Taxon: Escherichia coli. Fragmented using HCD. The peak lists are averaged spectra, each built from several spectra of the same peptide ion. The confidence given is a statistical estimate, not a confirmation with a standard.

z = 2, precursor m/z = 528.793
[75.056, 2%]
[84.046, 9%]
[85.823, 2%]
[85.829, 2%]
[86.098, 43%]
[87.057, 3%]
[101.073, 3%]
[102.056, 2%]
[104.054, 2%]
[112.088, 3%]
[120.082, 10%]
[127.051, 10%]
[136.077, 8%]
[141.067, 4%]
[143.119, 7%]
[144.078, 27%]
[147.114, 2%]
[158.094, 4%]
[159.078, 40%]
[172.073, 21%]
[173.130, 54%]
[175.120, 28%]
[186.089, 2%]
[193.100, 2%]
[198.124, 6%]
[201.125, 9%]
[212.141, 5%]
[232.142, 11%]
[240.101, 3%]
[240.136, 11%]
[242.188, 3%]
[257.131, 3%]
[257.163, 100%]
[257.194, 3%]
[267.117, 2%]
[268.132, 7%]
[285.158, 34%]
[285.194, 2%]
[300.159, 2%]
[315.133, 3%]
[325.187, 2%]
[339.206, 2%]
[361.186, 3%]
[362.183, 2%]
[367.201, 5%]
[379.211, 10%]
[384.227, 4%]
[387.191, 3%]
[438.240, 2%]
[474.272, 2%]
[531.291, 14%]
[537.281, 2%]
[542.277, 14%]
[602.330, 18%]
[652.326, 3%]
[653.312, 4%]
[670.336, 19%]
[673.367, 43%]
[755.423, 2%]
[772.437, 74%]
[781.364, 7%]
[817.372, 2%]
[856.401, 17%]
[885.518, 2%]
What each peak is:
175.120  y1+
361.186  y3+
474.272  y4+
531.291  y5+
602.330  y6+
673.367  y7+
772.437  y8+
885.518  y9+
172.073  b1+
285.158  b2+
384.227  b3+
158.094  y1-NH3+
268.132  b2-NH3+
367.201  b3-NH3+
438.240  b4-NH3+
144.078  a1+
257.163  a2+
300.159  internal LAD
86.098  imm L/I
87.057  imm N
112.088  imm R-NH3
Top hit: (cam)-NIVAAGLADR (confidence 99%)
Molecular formula: C44H77N15O15
Explained intensity: 59%
Bonds covered: 8 of 9
Protein match: S-adenosylmethionine synthase (metK, P0A817)
Location: 285-294
Protein's organism: Escherichia coli